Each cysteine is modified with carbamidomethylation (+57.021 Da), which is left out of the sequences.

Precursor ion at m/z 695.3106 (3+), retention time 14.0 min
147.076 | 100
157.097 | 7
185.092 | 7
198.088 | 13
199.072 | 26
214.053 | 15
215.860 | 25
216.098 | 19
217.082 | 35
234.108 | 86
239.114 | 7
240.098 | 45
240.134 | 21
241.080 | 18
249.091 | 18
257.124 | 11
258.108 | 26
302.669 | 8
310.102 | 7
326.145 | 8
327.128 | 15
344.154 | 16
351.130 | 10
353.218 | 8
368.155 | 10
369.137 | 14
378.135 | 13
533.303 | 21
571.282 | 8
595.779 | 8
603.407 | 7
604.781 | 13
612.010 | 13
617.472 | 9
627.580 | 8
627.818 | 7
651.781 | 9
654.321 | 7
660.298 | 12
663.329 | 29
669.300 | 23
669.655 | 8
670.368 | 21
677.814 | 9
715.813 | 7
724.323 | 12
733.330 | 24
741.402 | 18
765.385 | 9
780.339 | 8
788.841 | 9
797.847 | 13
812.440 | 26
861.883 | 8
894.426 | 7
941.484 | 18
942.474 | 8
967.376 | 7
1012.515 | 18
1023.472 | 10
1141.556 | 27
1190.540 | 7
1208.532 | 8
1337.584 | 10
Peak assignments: [(147.076, "y1"), (216.098, "y2-H2O"), (217.082, "y2-NH3"), (234.108, "y2"), (240.098, "int QE-H2O"), (240.134, "b2-H2O"), (257.124, "int QQ"), (258.108, "int QE"), (344.154, "y3-H2O"), (353.218, "b3-H2O"), (595.779, "b10-H2O 2+"), (604.781, "b10 2+"), (660.298, "b11-H2O 2+"), (669.300, "b11 2+"), (724.323, "b12-H2O 2+"), (733.330, "b12 2+"), (765.385, "b6"), (788.841, "b13-H2O 2+"), (797.847, "b13 2+"), (861.883, "b14 2+"), (894.426, "b7"), (1023.472, "b8"), (1190.540, "b10-H2O"), (1208.532, "b10"), (1337.584, "b11")]
Suggested sequence: EKLQEHEEGQEQEQQSQ [confident]
Formula: C83H130N26O37
Protein: 1-acylglycerol-3-phosphate O-acyltransferase (EmuJ_000234000, A0A087W1R3)
Residues the ladder does not order: E1-H6, G9-Q10
Probably mixed in: TM[Oxidation]EAEAAHGTVTR [z=2] - b2 249.091, y5 533.303, y7 741.402, y8 812.440, y9 941.484, y10 1012.515, y11 1141.556

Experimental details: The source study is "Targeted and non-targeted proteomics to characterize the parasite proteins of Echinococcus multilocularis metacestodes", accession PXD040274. Material from Echinococcus multilocularis was analysed. Conditions of this sample: material: metacestode vesicle tissue; method: nanoLC C18, Q Exactive, data-dependent label-free. Peptides were generated by digestion with trypsin. Fragmentation technique: HCD.